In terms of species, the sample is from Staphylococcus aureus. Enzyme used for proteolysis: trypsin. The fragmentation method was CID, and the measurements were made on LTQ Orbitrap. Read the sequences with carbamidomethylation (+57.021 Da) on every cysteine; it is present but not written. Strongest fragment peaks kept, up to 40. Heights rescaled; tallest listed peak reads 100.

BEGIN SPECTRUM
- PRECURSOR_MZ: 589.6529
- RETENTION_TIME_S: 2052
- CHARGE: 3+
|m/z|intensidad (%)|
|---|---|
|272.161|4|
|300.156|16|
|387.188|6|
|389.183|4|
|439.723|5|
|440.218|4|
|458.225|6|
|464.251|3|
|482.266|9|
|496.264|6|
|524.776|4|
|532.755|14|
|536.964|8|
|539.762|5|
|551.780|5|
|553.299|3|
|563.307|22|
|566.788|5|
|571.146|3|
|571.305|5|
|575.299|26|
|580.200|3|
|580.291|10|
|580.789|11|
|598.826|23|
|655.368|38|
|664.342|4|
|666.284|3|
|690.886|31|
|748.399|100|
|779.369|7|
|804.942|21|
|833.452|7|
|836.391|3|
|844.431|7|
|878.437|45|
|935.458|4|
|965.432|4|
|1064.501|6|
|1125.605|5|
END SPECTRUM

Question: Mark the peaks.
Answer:
- 464.251: y4
- 844.431: y8
- 1125.605: y11
- 563.307: y11++
- 598.826: y12++
- 655.368: y13++
- 690.886: y14++
- 748.399: y15++
- 804.942: y16++
- 536.964: y16+++
- 833.452: y17++
- 272.161: b3
- 387.188: b4
- 458.225: b5
- 571.305: b6
- 440.218: b5-H2O
- 553.299: b6-H2O
- 300.156: internal-IDA

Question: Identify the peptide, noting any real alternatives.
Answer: TGIDALAPALGSVHGPYK - confident